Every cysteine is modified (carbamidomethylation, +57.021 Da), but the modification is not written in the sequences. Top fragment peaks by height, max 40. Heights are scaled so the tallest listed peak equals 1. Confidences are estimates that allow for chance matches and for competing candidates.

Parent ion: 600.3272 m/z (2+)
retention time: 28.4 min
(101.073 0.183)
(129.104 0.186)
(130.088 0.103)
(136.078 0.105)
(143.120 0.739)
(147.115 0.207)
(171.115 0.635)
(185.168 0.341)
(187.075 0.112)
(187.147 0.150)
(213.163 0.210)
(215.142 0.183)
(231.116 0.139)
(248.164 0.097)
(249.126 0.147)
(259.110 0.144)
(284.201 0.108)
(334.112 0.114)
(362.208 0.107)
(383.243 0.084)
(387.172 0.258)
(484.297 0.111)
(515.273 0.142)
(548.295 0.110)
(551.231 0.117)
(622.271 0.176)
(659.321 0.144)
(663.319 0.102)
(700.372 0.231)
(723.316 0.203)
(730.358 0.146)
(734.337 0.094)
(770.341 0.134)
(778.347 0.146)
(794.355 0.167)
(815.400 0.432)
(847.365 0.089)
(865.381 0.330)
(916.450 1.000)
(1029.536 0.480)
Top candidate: AVITDSETHVK (confident, 99%)
Elemental formula: C51H86N14O19
Monoisotopic mass: 1198.6194 Da
Error: +17.1 ppm
Intensity explained: 61%
Measured neutral mass: 1198.640 Da
Specificity: one end was not made by the enzyme
Residues whose order the peaks leave open: A1-V2, S6-E7, H9-V10
Explained peaks: 147.12 (y1), 383.24 (y3), 484.30 (y4), 700.37 (y6), 815.40 (y7), 916.45 (y8), 1029.54 (y9), 515.27 (y9(2+)), 171.12 (b2), 284.20 (b3), 129.10 (y1-H2O), 130.09 (y1-NH3), 143.12 (a2), 185.17 (int(VI-CO)), 187.15 (int(IT-CO)), 213.16 (int(VI)), 215.14 (int(IT))

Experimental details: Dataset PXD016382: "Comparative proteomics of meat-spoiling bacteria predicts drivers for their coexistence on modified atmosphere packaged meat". Experimental condition: material: bacterial cells; medium: meat simulation medium; time: exponential growth phase. Protein cleavage by trypsin. MS/MS on Q Exactive HF-X, fragmentation by HCD.